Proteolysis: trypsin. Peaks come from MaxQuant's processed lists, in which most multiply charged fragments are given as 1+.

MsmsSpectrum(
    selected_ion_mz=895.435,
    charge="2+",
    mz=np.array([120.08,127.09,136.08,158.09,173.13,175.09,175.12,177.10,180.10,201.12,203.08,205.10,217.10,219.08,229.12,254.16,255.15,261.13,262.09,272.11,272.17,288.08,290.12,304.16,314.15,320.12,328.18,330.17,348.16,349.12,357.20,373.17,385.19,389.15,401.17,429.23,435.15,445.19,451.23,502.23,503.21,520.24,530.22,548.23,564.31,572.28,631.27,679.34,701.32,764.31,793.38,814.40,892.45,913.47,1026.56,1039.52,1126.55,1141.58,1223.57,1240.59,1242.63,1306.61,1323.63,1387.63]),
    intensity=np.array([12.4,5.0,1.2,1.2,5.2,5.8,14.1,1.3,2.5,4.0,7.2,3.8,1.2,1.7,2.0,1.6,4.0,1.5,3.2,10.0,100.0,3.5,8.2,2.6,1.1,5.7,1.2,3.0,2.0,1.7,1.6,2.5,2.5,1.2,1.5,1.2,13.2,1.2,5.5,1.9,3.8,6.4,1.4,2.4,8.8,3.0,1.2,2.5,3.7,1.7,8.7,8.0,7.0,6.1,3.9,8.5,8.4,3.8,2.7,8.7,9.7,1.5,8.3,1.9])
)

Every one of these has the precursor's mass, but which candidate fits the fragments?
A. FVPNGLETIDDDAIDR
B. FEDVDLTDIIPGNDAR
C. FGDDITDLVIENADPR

C

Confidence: confident
Ions assigned: 272.17 y2 | 175.12 y1 | 435.15 b4 | 120.08 Imm-F | 1242.63 y11 | 793.38 y14^2 | 814.40 y7 | 520.24 a5 | 913.47 y8 | 320.12 b3 | 201.12 int DI-CO | 255.15 y2-NH3 | 1026.56 y9 | 205.10 b2 | 1141.58 y10 | 701.32 y6 | 288.08 int GDD | 572.28 y5 | 330.17 int DIT | 548.23 b5 | 229.12 int DI | 764.31 b7 | 254.16 y2-H2O | 177.10 a2 | 631.27 b6-H2O | 328.18 int DLV | 158.09 y1-NH3 | 445.19 int DDIT | 429.23 int TDLV